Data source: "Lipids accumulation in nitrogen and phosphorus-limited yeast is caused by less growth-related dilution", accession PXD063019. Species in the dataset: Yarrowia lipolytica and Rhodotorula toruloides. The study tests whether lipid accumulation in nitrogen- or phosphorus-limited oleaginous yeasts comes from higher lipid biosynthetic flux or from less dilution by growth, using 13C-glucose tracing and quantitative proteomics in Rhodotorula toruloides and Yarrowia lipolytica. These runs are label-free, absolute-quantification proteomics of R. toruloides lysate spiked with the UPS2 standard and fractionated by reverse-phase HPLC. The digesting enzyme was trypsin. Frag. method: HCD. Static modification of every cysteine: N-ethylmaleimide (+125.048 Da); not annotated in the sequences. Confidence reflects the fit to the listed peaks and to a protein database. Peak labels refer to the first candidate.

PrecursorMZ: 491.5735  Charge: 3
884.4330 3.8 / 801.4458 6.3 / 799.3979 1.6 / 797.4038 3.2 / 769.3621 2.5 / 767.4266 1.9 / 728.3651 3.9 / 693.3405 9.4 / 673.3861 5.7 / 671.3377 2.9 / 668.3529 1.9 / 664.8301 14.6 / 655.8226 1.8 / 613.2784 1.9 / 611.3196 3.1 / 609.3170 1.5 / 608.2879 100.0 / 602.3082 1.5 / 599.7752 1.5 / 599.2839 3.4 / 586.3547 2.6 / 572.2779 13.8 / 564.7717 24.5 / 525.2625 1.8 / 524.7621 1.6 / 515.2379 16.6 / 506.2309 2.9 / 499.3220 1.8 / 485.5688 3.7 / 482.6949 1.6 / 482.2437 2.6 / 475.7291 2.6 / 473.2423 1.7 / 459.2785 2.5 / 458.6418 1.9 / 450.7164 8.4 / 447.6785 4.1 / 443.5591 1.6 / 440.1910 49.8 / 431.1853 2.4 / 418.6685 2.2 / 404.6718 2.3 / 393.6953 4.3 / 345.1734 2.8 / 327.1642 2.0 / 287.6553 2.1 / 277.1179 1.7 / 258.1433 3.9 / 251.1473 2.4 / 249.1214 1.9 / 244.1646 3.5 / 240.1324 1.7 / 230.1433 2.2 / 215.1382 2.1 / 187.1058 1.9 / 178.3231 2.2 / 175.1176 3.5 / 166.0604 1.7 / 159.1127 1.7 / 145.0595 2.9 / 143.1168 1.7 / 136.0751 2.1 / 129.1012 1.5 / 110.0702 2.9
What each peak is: b2 145.0595; internal-SV-CO 159.1127; y1 175.1176; internal-SV 187.1058; y3^2 230.1433; b3-H2O 240.1324; b3 258.1433; y4^2 287.6553; b4-H2O 327.1642; b4 345.1734; y6^2 393.6953; y7^2 450.7164; y3 459.2785; precursor-H2O^3 485.5688; y8-H2O^2 506.2309; y8^2 515.2379; y9^2 564.7717; y10-H2O^2 599.2839; y10-NH3^2 599.7752; y10^2 608.2879; y11-H2O^2 655.8226; y11^2 664.8301; y12^2 693.3405; y6-NH3 769.3621
Leading candidate: SGLSVENPDDQRR - 0.99
Calculated mass: 1471.7015 Da
Matched intensity: 58%
Backbone bonds with an ion: 10 of 12
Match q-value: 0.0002
Residues the ladder does not order: P8-D9, Q11-R12